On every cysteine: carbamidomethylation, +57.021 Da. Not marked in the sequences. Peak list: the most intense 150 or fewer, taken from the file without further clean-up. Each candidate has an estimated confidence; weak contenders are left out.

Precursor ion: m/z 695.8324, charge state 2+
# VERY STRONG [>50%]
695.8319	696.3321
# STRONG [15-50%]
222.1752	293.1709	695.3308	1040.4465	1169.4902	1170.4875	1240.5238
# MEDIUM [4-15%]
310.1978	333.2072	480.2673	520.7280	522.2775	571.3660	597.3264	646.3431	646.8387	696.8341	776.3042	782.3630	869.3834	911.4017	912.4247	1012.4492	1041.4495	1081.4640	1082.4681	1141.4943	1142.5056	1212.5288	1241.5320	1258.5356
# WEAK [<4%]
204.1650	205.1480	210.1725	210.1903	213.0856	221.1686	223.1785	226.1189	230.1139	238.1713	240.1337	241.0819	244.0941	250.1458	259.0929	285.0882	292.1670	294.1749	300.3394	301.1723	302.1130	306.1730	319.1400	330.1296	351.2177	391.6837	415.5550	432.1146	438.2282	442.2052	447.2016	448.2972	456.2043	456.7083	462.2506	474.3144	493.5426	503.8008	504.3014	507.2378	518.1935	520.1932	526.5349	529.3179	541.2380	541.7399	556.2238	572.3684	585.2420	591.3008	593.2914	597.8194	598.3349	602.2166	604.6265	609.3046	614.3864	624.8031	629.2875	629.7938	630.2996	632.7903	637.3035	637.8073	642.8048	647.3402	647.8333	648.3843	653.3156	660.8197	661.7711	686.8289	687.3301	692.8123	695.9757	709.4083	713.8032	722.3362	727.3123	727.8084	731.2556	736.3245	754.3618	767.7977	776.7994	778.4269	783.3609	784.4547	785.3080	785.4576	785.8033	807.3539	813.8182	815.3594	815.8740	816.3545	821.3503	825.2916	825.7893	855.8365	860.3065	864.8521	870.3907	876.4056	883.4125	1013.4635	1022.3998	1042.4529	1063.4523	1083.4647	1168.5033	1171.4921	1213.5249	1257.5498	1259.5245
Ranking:
* FR[Label:13C(6)]PDMEEEEAK[Label:2H(4)]: 99%
Formula: C52[13C]6H85[2H]4N15O22S
Bond coverage: 8 of 10
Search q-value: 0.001
Protein: Proteasome subunit beta type-7 (PSMB7, Q99436)
Residues whose order the peaks leave open: F1-R2, P3-D4
Fragment ions: y2-H2O 204.17; y2-NH3 205.15; internal PD 213.09; y2 222.18; y2 iso1 223.18; internal EE-H2O 241.08; internal EE 259.09; b2-NH3 293.17; b2-NH3 iso1 294.17; b2 310.20; internal EEA 330.13; y3-H2O 333.21; y3 351.22; b6^2 391.68; b7-H2O^2 447.20; b7^2 456.20; b7^2 iso1 456.71; y4-H2O 462.25; y4 480.27; b8^2 520.73; b4 522.28; y9^2 541.24; y9^2 iso1 541.74; b9^2 585.24; y5-H2O 591.30; internal PDMEE 602.22; y5 609.30; b5 653.32; prec-H2O^2 686.83; prec-H2O^2 iso1 687.33; prec^2 695.83; prec^2 iso1 696.33; prec^2 iso2 696.83; internal PDMEEE 731.26; a6 754.36; b6 782.36; b6 iso1 783.36; y7 869.38; y7 iso1 870.39; a7 883.41; b7 911.40; a8 1012.45; b8 1040.45; b8 iso1 1041.45; b8 iso2 1042.45; y9-H2O 1063.45; y9 1081.46; y9 iso1 1082.47; y9 iso2 1083.46; a9 1141.49; a9 iso1 1142.51; b9 1169.49; b9 iso1 1170.49; b9 iso2 1171.49; a10 1212.53; a10 iso1 1213.52; b10 1240.52; b10 iso1 1241.53

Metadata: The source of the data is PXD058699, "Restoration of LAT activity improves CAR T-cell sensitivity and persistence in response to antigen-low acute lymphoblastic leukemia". The specimen is from Homo sapiens. Experimental condition: strain: Jurkat (CD22BBz CAR clone) co-incubated with NALM6; material: cells; time: 15 min co-incubation; extract: phosphopeptides (TiO2 and Fe-NTA enrichment); fraction: high pH fraction 6. Enzyme used for proteolysis: trypsin. The instrument in this experiment was Q Exactive HF-X; ions were fragmented by HCD.